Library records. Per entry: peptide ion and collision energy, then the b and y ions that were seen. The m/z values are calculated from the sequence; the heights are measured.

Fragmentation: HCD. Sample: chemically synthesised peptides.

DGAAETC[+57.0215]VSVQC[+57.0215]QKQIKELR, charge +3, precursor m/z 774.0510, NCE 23
173.056; 0.190 "b2"
175.119; 0.040 "y1"
244.093; 0.500 "b3"
288.203; 0.100 "y2"
315.130; 0.270 "b4"
444.173; 0.210 "b5"
545.220; 0.100 "b6"
601.837; 0.040 "y9^2"
665.867; 0.130 "y10^2"
705.251; 0.060 "b7"
715.401; 0.100 "y11^2"
758.917; 0.440 "y12^2"
804.319; 0.070 "b8"
808.451; 0.270 "y13^2"
888.466; 0.640 "y14^2"
938.990; 1.000 "y15^2"
1003.512; 0.760 "y16^2"
1016.975; 0.090 "b18^2"
1039.030; 0.450 "y17^2"

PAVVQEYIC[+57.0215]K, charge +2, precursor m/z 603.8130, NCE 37
147.113; 0.080 "y1"
169.097; 1.000 "b2"
268.166; 0.450 "b3"
307.143; 0.580 "y2"
367.234; 0.070 "b4"
420.228; 0.180 "y3"
495.293; 0.030 "b5"
583.291; 0.190 "y4"
624.335; 0.080 "b6"
712.333; 0.120 "y5"
787.398; 0.030 "b7"
840.392; 0.100 "y6"
939.460; 0.150 "y7"
1038.529; 0.110 "y8"
1109.566; 0.070 "y9"

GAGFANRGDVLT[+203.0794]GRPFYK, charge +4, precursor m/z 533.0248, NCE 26
129.066; 0.460 "b2"
147.113; 0.030 "y1"
333.156; 0.030 "b4"
529.773; 0.010 "b11^2"
575.969; 0.060 "y13^3"
599.648; 0.470 "y14^3"
642.353; 0.040 "y9^2"
648.671; 0.160 "y15^3"
667.678; 1.000 "y16^3"
846.385; 0.010 "b9"

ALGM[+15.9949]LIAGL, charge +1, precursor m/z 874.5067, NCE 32
185.128; 0.070 "b2"
189.123; 0.040 "y2"
242.150; 0.320 "b3"
260.160; 0.070 "y3"
373.245; 0.040 "y4"
389.185; 0.970 "b4"
502.269; 1.000 "b5"
615.353; 0.280 "b6"
686.391; 0.100 "b7"
743.412; 0.040 "b8"

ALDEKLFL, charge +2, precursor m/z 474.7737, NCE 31
132.102; 0.430 "y1"
185.128; 0.700 "b2"
279.170; 0.390 "y2"
300.155; 0.140 "b3"
392.254; 0.050 "y3"
429.198; 0.110 "b4"
439.255; 0.050 "y7^2"
520.349; 0.330 "y4"
557.293; 0.110 "b5"
649.392; 0.310 "y5"
670.377; 0.310 "b6"
764.419; 1.000 "y6"
817.445; 0.160 "b7"
877.503; 0.070 "y7"